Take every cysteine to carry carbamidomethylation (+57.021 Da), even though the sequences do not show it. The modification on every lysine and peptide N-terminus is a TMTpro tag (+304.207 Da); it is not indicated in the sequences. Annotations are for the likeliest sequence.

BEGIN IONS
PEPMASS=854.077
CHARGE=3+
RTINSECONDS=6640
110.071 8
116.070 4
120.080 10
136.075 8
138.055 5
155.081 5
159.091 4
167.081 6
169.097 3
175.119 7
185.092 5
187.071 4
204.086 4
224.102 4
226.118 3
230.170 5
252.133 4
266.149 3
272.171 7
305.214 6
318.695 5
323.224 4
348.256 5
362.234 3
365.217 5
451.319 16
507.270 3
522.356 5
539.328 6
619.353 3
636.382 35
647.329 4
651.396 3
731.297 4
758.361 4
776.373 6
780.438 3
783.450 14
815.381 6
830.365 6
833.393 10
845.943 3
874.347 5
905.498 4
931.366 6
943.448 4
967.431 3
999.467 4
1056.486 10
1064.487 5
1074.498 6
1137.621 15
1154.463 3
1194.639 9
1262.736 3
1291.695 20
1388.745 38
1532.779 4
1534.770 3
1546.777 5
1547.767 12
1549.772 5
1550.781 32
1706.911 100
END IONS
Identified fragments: y13 at 1388.745, y6 at 636.382, y12 at 1291.695, y10 at 1137.621, y7 at 783.450, y20^2 at 1056.486, b6-H3PO4 at 833.393, Imm-F at 120.080, y11 at 1194.639, y2 at 272.171, y1 at 175.119, b9-H3PO4 at 1074.498, b5-H3PO4 at 776.373, whole tag at 305.214, y5 at 539.328, b6 at 931.366, internal PS-H2O at 167.081, internal PS at 185.092, b5 at 874.347, internal PPAV at 365.217, y6^2 at 318.695, internal GP at 155.081, y15 at 1532.779, internal GPP at 252.133, b4-H3PO4 at 647.329, Imm-W at 159.091, internal EG at 187.071, b1 at 362.234, y6-NH3 at 619.353, b9-H2O at 1154.463, internal PA at 169.097, internal PPA at 266.149
Peptide call: GSS(ph)EEGPSGPPGPWAFPPAVPR
Match confidence: weak, 55%
Not ruled out: GS(ph)SEEGPSGPPGPWAFPPAVPR [weak, 45%]
Same sequence; the site is what is uncertain.
Protein: Phosphatidylinositol 4,5-bisphosphate 5-phosphatase A (Inpp5j, Q9JMC1)
Position in protein: 930-951

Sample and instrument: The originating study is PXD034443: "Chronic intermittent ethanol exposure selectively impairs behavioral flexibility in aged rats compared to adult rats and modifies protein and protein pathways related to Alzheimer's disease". This one is from Rattus norvegicus. The sample: material: hippocampus; time: aged (70 weeks old at start); extract: phosphopeptide enrichment; tmt mix: ethanol gavage and water gavage rats; fraction: 4. Protein cleavage by trypsin. The data come from Q Exactive HF.